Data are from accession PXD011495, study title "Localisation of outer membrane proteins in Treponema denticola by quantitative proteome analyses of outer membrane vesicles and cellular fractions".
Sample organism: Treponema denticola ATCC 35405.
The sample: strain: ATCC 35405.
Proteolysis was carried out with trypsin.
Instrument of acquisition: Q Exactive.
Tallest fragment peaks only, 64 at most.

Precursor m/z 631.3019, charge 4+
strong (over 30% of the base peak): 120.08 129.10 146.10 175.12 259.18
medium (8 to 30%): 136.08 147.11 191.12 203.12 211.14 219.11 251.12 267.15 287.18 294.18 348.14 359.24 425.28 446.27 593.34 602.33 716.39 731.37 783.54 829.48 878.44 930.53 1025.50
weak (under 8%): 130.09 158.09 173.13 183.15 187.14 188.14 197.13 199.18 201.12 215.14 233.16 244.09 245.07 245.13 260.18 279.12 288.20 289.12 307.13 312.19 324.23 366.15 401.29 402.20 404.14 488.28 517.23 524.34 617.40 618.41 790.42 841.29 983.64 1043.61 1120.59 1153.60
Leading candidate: [Delta:H(2)C(2)]-IFDDQHTEDELKFFENEALR
Probability: 85%
Not ruled out: n/a
PTMs: an acetaldehyde adduct on the N-terminus
Theoretical neutral mass: 2521.1761 Da
Precursor mass error: +0.9 ppm
Share of listed intensity explained: 37%
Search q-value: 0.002
From protein: Metallo-beta-lactamase family protein (TDE_1078, Q73NS4)
Residues: 181-200
Protein's organism: Treponema denticola
Order taken from the database: I1-F2, Q5-L11, E17-A18
Assigned peaks: 120.08 Imm-F, 158.09 y1-17, 175.12 y1, 259.18 a2, 287.18 b2, 288.20 y2, 402.20 b3, 488.28 y4, 517.23 b4, 602.33 y5, 731.37 y6, 878.44 y7, 1025.50 y8, 1153.60 y9